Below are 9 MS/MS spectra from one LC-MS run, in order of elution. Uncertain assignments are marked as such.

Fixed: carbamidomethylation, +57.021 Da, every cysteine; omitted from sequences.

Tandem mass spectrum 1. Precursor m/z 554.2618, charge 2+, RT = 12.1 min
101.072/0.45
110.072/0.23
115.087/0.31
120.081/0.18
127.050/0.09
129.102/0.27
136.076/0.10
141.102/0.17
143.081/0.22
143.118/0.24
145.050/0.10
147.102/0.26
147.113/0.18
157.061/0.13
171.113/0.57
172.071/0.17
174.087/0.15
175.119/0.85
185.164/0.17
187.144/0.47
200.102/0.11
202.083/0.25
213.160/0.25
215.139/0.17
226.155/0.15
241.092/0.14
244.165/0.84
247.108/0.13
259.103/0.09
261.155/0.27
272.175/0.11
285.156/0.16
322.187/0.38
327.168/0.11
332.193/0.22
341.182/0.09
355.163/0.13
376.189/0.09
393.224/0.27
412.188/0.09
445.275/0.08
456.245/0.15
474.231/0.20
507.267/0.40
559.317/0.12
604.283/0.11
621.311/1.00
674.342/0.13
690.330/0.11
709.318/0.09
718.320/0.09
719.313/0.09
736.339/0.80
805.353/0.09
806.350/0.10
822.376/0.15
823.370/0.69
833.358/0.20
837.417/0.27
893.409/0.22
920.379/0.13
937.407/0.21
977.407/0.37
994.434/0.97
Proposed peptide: LGNSN[Deamidated]NNAFR
Est. probability: 98%
Other possibilities: none close
Peak identities:
m/z 120.08: Imm-F
m/z 143.12: a2+
m/z 171.11: b2+
m/z 172.07: int(GN)
m/z 174.09: int(NS-CO)
m/z 175.12: y1+
m/z 202.08: int(NS)
m/z 241.09: int(GNS-H2O)
m/z 259.10: int(GNS)
m/z 285.16: b3+
m/z 322.19: y2+
m/z 355.16: b4-NH3+
m/z 393.22: y3+
m/z 412.19: y7++
m/z 507.27: y4+
m/z 604.28: y5-NH3+
m/z 621.31: y5+
m/z 719.31: y6-NH3+
m/z 736.34: y6+
m/z 805.35: y7-H2O+
m/z 806.35: y7-NH3+
m/z 823.37: y7+
m/z 920.38: y8-NH3+
m/z 937.41: y8+
m/z 977.41: y9-NH3+
m/z 994.43: y9+

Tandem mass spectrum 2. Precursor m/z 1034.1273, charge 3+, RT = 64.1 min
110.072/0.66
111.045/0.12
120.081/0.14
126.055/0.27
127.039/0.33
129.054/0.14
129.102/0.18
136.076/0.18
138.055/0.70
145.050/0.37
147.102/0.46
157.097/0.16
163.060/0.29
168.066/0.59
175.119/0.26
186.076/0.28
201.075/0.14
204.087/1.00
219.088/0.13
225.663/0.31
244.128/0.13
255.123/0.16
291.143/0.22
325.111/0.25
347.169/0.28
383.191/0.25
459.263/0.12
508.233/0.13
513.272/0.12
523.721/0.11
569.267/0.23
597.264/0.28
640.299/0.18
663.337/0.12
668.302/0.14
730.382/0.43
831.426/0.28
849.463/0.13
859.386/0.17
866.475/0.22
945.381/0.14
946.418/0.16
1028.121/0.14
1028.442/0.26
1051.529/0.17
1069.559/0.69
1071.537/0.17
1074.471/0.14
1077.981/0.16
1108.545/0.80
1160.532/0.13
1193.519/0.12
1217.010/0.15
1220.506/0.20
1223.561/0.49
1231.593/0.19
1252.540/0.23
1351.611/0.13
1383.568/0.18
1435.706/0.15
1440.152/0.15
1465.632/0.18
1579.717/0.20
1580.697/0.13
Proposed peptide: GVSESHANYGAFYHNNQN[Deamidated]GGYTPSSAAAAR via the M+1 peak
Est. probability: 90%
Other possibilities: none close
Peak identities:
m/z 110.07: Imm-H
m/z 120.08: Imm-F
m/z 129.10: a2+
m/z 136.08: Imm-Y
m/z 157.10: b2+
m/z 175.12: y1+
m/z 244.13: b3+
m/z 459.26: y5+
m/z 569.27: a6+
m/z 597.26: b6+
m/z 668.30: b7+
m/z 730.38: y8+
m/z 831.43: y9+
m/z 1028.12: precursor-NH3+++
m/z 1051.53: y11+
m/z 1077.98: y21++
m/z 1108.55: y12+
m/z 1223.56: y13+
m/z 1351.61: y14+
m/z 1383.57: b27-NH3++
m/z 1579.72: y16+

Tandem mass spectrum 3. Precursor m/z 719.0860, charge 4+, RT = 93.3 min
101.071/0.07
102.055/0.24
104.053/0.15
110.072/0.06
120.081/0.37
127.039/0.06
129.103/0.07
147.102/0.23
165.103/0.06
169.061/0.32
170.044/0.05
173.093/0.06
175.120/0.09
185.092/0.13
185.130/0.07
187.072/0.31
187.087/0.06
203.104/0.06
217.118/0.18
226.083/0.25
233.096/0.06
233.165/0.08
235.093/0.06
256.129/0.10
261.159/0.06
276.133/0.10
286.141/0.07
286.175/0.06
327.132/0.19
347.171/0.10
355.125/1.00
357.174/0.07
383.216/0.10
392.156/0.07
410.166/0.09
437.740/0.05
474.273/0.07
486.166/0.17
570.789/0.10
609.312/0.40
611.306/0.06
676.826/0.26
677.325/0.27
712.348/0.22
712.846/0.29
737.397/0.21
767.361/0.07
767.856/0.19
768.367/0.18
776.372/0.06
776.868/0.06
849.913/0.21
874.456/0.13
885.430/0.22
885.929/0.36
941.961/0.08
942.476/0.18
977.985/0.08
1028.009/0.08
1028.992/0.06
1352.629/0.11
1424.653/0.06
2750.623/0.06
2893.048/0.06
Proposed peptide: AN[Ammonia-loss]GEMMTTTALAFQAPDEHHKPEHAR
Est. probability: 70%
Other possibilities: anything else [30%]
Peak identities:
m/z 101.07: Imm-Q
m/z 102.06: Imm-E
m/z 104.05: Imm-M
m/z 110.07: Imm-H
m/z 120.08: Imm-F
m/z 169.06: b2+
m/z 173.09: int(TA)
m/z 175.12: y1+
m/z 185.09: int(TT-H2O)
m/z 185.13: int(AL)
m/z 187.07: int(GE)
m/z 203.10: int(TT)
m/z 226.08: b3+
m/z 233.10: int(MT)
m/z 276.13: int(FQ)
m/z 286.18: int(TAL)
m/z 327.13: a4+
m/z 347.17: int(AFQ)
m/z 355.13: b4+
m/z 383.22: y3+
m/z 437.74: y7++
m/z 486.17: b5+
m/z 570.79: y9++
m/z 609.31: y5+
m/z 676.83: y11++
m/z 677.33: y11++ M+1
m/z 712.35: y12++
m/z 712.85: y12++ M+1
m/z 737.40: y6+
m/z 767.36: y13-H2O++
m/z 767.86: y13-NH3++
m/z 776.37: y13++
m/z 776.87: y13++ M+1
m/z 849.91: y14++
m/z 874.46: y7+
m/z 885.43: y15++
m/z 885.93: y15++ M+1
m/z 941.96: y16++
m/z 1028.01: y18++
m/z 1352.63: y11+

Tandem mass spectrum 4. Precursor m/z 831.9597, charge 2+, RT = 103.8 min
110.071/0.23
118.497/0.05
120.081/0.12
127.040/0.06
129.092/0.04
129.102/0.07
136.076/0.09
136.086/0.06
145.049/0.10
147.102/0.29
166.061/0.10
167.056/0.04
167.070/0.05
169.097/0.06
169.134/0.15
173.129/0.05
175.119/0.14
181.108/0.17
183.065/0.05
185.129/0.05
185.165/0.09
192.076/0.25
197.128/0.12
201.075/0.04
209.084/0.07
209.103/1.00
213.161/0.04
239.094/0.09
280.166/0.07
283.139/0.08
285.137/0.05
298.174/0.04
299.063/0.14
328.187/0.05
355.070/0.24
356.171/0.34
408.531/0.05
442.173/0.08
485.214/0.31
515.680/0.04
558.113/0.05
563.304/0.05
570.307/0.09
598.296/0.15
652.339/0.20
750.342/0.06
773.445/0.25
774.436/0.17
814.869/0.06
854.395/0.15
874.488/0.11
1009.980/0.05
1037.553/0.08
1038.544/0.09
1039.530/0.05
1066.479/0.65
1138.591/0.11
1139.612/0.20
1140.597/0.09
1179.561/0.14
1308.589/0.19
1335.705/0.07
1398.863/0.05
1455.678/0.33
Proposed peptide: VLDPVTYTPLPHGPR via the M+1 peak
Est. probability: 90%
Other possibilities: none close
Peak identities:
m/z 110.07: Imm-H
m/z 136.08: Imm-Y
m/z 175.12: y1+
m/z 185.17: a2+
m/z 213.16: b2+
m/z 328.19: b3+
m/z 563.30: y5+
m/z 773.45: y7+
m/z 874.49: y8+
m/z 1037.55: y9+
m/z 1138.59: y10+

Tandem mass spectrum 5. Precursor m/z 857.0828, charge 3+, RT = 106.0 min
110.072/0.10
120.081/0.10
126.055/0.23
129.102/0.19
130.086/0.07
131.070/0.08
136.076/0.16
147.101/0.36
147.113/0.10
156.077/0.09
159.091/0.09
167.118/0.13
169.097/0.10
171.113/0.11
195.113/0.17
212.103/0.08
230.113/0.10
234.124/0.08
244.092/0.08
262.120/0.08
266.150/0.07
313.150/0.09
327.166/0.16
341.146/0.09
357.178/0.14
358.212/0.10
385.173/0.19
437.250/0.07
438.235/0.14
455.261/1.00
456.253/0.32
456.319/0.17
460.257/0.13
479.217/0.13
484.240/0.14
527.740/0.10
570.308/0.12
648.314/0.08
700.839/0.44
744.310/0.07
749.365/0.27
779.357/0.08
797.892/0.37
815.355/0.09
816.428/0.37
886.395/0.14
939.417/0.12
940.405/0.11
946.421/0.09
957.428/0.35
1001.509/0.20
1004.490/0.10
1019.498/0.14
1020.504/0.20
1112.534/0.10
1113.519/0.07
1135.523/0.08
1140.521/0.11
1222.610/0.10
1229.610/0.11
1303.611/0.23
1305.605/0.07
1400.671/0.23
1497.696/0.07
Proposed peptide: VADGATNDAAAP[Oxidation]PPPAMGMPTYPPNK via the M+2 peak
Est. probability: 80%
Other possibilities: VADGATNDAAAPP[Oxidation]PPAMGMPTYPPNK via the M+2 peak [10%]
Peak identities, assuming the first:
m/z 129.10: y1-H2O+
m/z 130.09: y1-NH3+
m/z 136.08: Imm-Y
m/z 147.11: y1+
m/z 167.12: int(PP-CO)
m/z 169.10: int(PA)
m/z 171.11: b2+
m/z 195.11: int(PP)
m/z 212.10: int(PN)
m/z 230.11: int(GAT)
m/z 244.09: int(ADG)
m/z 266.15: int(PPA)
m/z 327.17: int(AAAP[Oxidation])
m/z 358.21: y3+
m/z 437.25: y4-H2O+
m/z 438.24: y4-NH3+
m/z 455.26: y4+
m/z 700.84: y13++
m/z 744.31: b8+
m/z 749.37: y14++
m/z 815.36: b9+
m/z 816.43: y7+
m/z 886.40: b10+
m/z 939.42: b11-H2O+
m/z 940.41: b11-NH3+
m/z 957.43: b11+
m/z 1004.49: y9+
m/z 1135.52: y10+
m/z 1303.61: y12+
m/z 1400.67: y13+

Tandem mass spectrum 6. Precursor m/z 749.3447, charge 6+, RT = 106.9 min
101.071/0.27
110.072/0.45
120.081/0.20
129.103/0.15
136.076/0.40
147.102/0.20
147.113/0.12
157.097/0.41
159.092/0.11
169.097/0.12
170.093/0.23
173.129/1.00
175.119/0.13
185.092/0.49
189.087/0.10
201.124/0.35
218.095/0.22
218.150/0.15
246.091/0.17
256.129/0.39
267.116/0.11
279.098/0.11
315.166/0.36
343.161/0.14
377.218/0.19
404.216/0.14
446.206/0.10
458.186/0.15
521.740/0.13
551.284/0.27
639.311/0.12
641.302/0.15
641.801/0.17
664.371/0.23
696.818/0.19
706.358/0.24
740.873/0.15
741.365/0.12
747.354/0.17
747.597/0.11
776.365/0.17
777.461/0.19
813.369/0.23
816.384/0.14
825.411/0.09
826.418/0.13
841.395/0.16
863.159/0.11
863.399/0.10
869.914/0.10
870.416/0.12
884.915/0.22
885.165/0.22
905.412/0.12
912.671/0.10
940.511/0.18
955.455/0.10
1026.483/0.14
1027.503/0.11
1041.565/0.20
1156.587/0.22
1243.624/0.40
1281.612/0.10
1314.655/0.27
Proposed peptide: TVNMYDTQSSTFQPRPEGPFEAEHITDQPAAHEHFDTTR via the M+3 peak
Est. probability: 70%
Other possibilities: TVNMYDTQ[Deamidated]SSTFQPRPEGPFEAEHITDQPAAHEHFDTTR via the M+2 peak [10%]; TVNMYDTQSSTFQ[Deamidated]PRPEGPFEAEHITDQPAAHEHFDTTR via the M+2 peak [5%]
Peak identities, assuming the first:
m/z 101.07: Imm-Q
m/z 110.07: Imm-H
m/z 120.08: Imm-F
m/z 136.08: Imm-Y
m/z 173.13: a2+
m/z 175.12: y1+
m/z 201.12: b2+
m/z 315.17: b3+
m/z 377.22: y3+
m/z 446.21: b4+
m/z 521.74: y8++
m/z 639.31: y5+
m/z 641.30: y11++
m/z 641.80: y11++ M+1
m/z 696.82: y12-NH3++
m/z 776.37: y6+
m/z 813.37: y14++
m/z 869.91: y15++
m/z 870.42: y15++ M+1
m/z 905.41: y7+

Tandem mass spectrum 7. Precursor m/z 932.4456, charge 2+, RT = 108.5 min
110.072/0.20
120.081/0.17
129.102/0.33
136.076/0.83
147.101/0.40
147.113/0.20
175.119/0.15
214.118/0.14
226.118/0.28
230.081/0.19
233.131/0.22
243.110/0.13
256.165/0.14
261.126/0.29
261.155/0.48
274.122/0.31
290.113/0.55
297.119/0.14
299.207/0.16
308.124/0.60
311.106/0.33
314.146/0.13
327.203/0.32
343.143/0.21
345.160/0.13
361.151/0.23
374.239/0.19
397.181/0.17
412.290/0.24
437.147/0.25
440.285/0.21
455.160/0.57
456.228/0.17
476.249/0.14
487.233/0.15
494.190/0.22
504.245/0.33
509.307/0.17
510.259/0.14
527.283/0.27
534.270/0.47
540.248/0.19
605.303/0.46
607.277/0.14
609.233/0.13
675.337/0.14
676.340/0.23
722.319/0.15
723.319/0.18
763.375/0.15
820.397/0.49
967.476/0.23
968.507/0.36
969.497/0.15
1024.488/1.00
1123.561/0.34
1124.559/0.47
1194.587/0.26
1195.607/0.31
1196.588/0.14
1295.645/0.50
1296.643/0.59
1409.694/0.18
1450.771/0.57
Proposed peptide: GSYM[Oxidation]ITAVGFGSAACINK via the M+1 peak
Est. probability: 99%
Other possibilities: none close
Peak identities:
m/z 120.08: Imm-F
m/z 129.10: y1-H2O+
m/z 136.08: Imm-Y
m/z 147.11: y1+
m/z 233.13: int(M[Oxidation]I-CO)
m/z 261.13: int(M[Oxidation]I)
m/z 261.16: y2+
m/z 274.12: int(CI)
m/z 290.11: b3-H2O+
m/z 308.12: b3+
m/z 311.11: int(YM[Oxidation])
m/z 345.16: int(ACI)
m/z 374.24: y3+
m/z 437.15: b4-H2O+
m/z 455.16: b4+
m/z 504.25: b5-CH4SO+
m/z 534.27: y4+
m/z 605.30: y5+
m/z 676.34: y6+
m/z 722.32: b7-H2O+
m/z 723.32: b7-H2O+ M+1
m/z 763.38: y7+
m/z 820.40: y8+
m/z 967.48: y9+
m/z 1024.49: y10+
m/z 1123.56: y11+
m/z 1124.56: y11+ M+1
m/z 1194.59: y12+
m/z 1295.65: y13+
m/z 1296.64: y13+ M+1

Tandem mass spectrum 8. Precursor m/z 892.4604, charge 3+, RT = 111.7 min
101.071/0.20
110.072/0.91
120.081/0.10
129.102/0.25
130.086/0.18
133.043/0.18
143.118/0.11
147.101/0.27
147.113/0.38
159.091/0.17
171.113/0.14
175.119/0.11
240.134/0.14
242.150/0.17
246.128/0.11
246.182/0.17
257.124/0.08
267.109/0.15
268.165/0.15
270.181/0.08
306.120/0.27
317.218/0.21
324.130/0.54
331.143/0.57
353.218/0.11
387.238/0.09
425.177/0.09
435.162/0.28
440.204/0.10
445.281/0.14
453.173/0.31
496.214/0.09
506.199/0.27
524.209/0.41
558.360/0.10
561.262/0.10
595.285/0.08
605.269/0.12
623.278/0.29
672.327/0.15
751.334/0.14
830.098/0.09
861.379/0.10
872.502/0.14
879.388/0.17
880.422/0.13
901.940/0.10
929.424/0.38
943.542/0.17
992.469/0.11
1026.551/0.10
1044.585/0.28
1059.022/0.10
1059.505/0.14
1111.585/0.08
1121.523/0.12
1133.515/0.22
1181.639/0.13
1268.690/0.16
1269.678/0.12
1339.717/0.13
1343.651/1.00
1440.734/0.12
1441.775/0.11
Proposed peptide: EGHEAVQQLELTASHTAWQLQAVK via the M+1 peak
Est. probability: 99%
Other possibilities: none close
Peak identities:
m/z 101.07: Imm-Q
m/z 110.07: Imm-H
m/z 129.10: y1-H2O+
m/z 130.09: y1-NH3+
m/z 143.12: int(AV-CO)
m/z 147.11: y1+
m/z 159.09: Imm-W
m/z 171.11: int(AV)
m/z 242.15: int(QL)
m/z 246.18: y2+
m/z 257.12: int(QQ)
m/z 267.11: int(HE)
m/z 306.12: b3-H2O+
m/z 317.22: y3+
m/z 324.13: b3+
m/z 425.18: a4+
m/z 435.16: b4-H2O+
m/z 440.20: b8++
m/z 445.28: y4+
m/z 453.17: b4+
m/z 496.21: a5+
m/z 506.20: b5-H2O+
m/z 524.21: b5+
m/z 558.36: y5+
m/z 561.26: b10++
m/z 595.29: a6+
m/z 605.27: b6-H2O+
m/z 623.28: b6+
m/z 751.33: b7+
m/z 830.10: y22+++
m/z 861.38: b8-H2O+
m/z 872.50: y7+
m/z 879.39: b8+
m/z 901.94: b17++
m/z 943.54: y8+
m/z 992.47: b9+
m/z 1026.55: y18++
m/z 1044.59: y9+
m/z 1059.02: b19++
m/z 1111.59: y20++
m/z 1121.52: b10+
m/z 1181.64: y10+
m/z 1268.69: y11+
m/z 1339.72: y12+
m/z 1440.73: y13+

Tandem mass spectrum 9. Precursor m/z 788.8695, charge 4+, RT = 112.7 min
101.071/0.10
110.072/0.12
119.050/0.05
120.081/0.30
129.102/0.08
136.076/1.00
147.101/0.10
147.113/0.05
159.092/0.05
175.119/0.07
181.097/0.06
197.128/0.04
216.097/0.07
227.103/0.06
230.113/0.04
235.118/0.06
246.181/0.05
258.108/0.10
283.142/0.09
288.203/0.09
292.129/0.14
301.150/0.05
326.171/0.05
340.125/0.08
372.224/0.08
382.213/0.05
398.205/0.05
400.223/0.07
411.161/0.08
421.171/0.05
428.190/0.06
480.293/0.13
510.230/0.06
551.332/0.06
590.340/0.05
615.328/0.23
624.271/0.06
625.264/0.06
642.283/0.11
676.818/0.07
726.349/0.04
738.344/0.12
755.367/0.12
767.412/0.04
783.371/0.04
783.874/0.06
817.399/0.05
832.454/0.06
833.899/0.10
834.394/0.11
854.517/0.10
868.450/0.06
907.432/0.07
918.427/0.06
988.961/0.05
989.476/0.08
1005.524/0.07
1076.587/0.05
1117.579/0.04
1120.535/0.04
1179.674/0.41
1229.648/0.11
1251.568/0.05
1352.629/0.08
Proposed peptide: QNNAVDIYQEYFTNVTMDHTSEAPHVK via the M+1 peak
Est. probability: 99%
Other possibilities: none close
Peak identities:
m/z 101.07: a1+
m/z 110.07: Imm-H
m/z 120.08: Imm-F
m/z 129.10: y1-H2O+
m/z 136.08: Imm-Y
m/z 147.11: y1+
m/z 216.10: int(TN)
m/z 230.11: int(QE-CO)
m/z 235.12: int(PH)
m/z 246.18: y2+
m/z 258.11: int(QE)
m/z 292.13: int(YQ)
m/z 340.13: b3-NH3+
m/z 411.16: b4-NH3+
m/z 421.17: int(YQE)
m/z 428.19: b4+
m/z 480.29: y4+
m/z 510.23: b5-NH3+
m/z 551.33: y5+
m/z 624.27: b6-H2O+
m/z 625.26: b6-NH3+
m/z 642.28: b6+
m/z 676.82: y12++
m/z 726.35: y13++
m/z 738.34: b7-NH3+
m/z 755.37: b7+
m/z 767.41: y7+
m/z 783.37: y14++
m/z 783.87: y14++ M+1
m/z 833.90: y15++
m/z 834.39: y15++ M+1
m/z 868.45: y8+
m/z 907.43: y16++
m/z 918.43: b8+
m/z 988.96: y17++
m/z 1005.52: y9+
m/z 1120.54: y10+
m/z 1251.57: y11+
m/z 1352.63: y12+

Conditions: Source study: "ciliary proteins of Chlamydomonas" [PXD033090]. The material is from Chlamydomonas reinhardtii. Sample details: strain: 21gr (CC-1690, mt+); genotype: wild type; material: cilia. The proteins underwent trypsin digestion. Data were collected with HCD fragmentation on Q Exactive HF.